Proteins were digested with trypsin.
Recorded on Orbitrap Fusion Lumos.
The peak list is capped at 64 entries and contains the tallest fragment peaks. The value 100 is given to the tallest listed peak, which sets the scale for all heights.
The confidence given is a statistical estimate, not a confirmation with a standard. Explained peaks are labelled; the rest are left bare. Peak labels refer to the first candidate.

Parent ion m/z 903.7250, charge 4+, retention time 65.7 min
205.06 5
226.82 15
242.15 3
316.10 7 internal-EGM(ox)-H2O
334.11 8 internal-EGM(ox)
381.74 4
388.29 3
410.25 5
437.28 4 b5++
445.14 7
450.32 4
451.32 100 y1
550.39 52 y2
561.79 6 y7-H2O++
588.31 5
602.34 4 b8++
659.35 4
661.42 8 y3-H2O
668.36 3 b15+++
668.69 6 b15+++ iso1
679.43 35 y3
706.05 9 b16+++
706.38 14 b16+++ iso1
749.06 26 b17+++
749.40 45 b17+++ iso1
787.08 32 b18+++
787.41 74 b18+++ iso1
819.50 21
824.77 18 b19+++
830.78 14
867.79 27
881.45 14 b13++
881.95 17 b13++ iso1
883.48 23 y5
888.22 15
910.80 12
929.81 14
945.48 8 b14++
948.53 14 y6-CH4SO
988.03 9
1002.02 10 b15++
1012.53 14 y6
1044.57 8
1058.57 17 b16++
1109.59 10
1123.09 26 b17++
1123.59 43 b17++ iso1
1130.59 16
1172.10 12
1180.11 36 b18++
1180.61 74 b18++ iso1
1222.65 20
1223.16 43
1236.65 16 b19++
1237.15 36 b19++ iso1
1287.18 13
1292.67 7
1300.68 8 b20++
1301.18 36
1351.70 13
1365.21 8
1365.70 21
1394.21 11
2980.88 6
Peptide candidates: {"(tmtpro)-RAVIESENSAERDQLLENLQEGM(ox)EVK(tmtpro)": "confident"}
PTMs: a TMTpro tag on the N-terminus, oxidation on M23 and a TMTpro tag on K26; Monoisotopic mass: 3610.8758 Da; Precursor mass error: -1.4 ppm; Bonds covered: 14 of 25; Observed mass: 3610.871 Da; Stretches of unproven order: R1-E5, S6-N8, S9-D13, G22-M23